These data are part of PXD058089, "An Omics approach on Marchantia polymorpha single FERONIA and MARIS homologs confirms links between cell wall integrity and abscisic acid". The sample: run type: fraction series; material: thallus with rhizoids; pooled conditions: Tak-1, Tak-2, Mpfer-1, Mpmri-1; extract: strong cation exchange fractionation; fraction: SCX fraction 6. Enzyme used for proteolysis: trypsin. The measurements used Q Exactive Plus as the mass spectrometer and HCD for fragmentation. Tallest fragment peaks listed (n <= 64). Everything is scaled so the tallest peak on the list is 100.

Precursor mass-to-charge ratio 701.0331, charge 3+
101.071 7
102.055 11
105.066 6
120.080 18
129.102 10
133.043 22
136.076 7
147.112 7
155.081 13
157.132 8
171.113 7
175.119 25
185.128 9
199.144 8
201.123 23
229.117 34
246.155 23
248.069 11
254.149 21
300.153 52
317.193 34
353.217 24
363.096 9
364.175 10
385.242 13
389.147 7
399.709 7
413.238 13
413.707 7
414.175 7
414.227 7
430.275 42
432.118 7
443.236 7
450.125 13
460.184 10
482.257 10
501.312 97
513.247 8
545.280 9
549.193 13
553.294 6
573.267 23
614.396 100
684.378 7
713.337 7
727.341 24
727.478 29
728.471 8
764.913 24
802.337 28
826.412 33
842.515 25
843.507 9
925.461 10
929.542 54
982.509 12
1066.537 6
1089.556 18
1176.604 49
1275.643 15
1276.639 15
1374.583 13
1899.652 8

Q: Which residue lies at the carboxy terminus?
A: Arginine, written R.

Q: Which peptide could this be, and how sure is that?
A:
* VEALC[Carbamidomethyl]PGVVSC[Carbamidomethyl]SDILALAAR [confident, 99%]

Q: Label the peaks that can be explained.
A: 102.055 [imm E]; 133.043 [imm C(cam)]; 155.081 [int. PG]; 157.132 [int. AL-28]; 175.119 [y1]; 185.128 [int. AL]; 199.144 [int. VV]; 201.123 [a2]; 229.117 [b2]; 246.155 [y2]; 248.069 [int. SC[Carbamidomethyl]]; 254.149 [int. PGV]; 300.153 [b3]; 317.193 [y3]; 353.217 [int. PGVV]; 363.096 [int. C[Carbamidomethyl]SD]; 385.242 [a4]; 413.238 [b4]; 430.275 [y4]; 450.125 [int. SC[Carbamidomethyl]SD]; 501.312 [y5]; 545.280 [y10^2+]; 573.267 [b5]; 614.396 [y6]; 727.341 [b7]; 727.478 [y7]; 764.913 [y15^2+]; 826.412 [b8]; 842.515 [y8]; 929.542 [y9]; 1089.556 [y10]; 1176.604 [y11]; 1374.583 [b13]